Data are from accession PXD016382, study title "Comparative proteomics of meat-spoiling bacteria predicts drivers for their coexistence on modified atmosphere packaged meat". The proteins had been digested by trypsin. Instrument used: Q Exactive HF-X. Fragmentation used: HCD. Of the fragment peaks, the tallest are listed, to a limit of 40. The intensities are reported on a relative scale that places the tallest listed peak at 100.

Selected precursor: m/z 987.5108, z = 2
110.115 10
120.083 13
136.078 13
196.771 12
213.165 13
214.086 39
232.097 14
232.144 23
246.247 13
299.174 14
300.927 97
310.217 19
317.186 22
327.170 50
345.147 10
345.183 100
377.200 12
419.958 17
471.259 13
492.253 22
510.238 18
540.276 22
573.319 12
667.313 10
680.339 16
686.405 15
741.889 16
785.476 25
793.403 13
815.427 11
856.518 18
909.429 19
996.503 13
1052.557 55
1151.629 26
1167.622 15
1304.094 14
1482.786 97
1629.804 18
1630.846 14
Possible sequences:
#1 (carb)-STIFPSFVGTTIAVYDGR, 40%
Peak annotations:
110.115 10 ?
120.083 13 imm F
136.078 13 imm Y
196.771 12 ?
213.165 13 ?
214.086 39 b2-H2O
232.097 14 b2
232.144 23 y2
246.247 13 ?
299.174 14 ?
300.927 97 ?
310.217 19 ?
317.186 22 a3
327.170 50 b3-H2O
345.147 10 ?
345.183 100 b3
377.200 12 ?
419.958 17 ?
471.259 13 ?
492.253 22 b4
510.238 18 y4
540.276 22 ?
573.319 12 ?
667.313 10 ?
680.339 16 y6
686.405 15 ?
741.889 16 y14^2
785.476 25 ?
793.403 13 ?
815.427 11 y15^2
856.518 18 ?
909.429 19 ?
996.503 13 ?
1052.557 55 y10
1151.629 26 y11
1167.622 15 ?
1304.094 14 ?
1482.786 97 y14
1629.804 18 ?
1630.846 14 ?